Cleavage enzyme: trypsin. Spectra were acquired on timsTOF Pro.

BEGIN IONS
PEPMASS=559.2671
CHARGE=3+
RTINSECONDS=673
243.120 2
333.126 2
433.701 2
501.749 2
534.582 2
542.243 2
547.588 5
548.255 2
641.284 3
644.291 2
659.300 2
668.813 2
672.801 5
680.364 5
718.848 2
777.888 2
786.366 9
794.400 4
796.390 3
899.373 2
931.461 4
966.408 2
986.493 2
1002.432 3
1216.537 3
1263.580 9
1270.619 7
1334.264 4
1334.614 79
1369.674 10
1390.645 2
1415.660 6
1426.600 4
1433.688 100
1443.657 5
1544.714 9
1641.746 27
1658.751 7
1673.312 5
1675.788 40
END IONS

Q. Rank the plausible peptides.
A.
#1 NQVAM(ox)NAHNTVFDAK - 0.99

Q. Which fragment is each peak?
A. 680.364 = y6, 794.400 = y7, 931.461 = y8, 501.749 = y9^2, 1263.580 = y11, 1334.614 = y12, 1433.688 = y13, 1270.619 = y12-64, 659.300 = y12-17^2, 1415.660 = y13-18, 1544.714 = y14-17, 542.243 = b5-18, 1675.788 = p

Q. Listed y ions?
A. y6, y7, y8, y9, y11, y12 and y13.

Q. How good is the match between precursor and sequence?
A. The theoretical value, m/z 559.2667, yields a relative error of +0.6 ppm.